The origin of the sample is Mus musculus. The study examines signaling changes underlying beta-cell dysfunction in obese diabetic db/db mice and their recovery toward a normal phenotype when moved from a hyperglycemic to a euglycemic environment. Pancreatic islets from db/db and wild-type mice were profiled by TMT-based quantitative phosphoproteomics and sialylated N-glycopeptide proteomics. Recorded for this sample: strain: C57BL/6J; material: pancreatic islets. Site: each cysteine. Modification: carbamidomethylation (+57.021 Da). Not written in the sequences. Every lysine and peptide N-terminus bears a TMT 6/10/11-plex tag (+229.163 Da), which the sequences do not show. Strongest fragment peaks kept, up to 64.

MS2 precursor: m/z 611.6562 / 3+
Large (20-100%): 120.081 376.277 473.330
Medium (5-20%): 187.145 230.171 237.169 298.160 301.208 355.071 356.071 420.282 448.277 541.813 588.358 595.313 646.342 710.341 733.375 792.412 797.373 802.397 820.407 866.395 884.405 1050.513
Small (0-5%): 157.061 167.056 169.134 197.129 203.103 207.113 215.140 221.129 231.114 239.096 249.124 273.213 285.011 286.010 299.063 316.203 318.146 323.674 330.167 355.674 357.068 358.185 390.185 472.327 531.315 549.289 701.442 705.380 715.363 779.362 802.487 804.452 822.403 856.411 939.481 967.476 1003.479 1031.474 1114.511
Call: AFM[+15.9949]N[+0.9840]SSFTIDPK [0.99]
PTMs: oxidation on M3 and deamidation on N4
Theoretical neutral mass: 1831.9432 Da
Precursor mass error: +2.0 ppm
Intensity explained: 77%
Protein's organism: Mus musculus
Residues whose order the peaks leave open: none
Peak labels: imm. F at 120.08; internal TI-CO at 187.15; internal TI-H2O at 197.13; internal TI at 215.14; internal FT-CO at 221.13; cleaved tag at 230.17; internal FT-H2O at 231.11; y2(2+) at 237.17; internal FT at 249.12; a1 at 273.21; b1 at 301.21; internal TID at 330.17; y1 at 376.28; a2 at 420.28; b2 at 448.28; y2 at 473.33; b3-CH4SO at 531.32; y3 at 588.36; b3 at 595.31; b4-CH4SO at 646.34; y4 at 701.44; b4 at 710.34; b5-CH4SO at 733.38; b5-H2O at 779.36; b5 at 797.37; y5 at 802.49; b6-CH4SO at 820.41; a6 at 856.41; b6-H2O at 866.40; b6 at 884.41; b7-CH4SO at 967.48; a7 at 1003.48; b7 at 1031.47; b8-H2O at 1114.51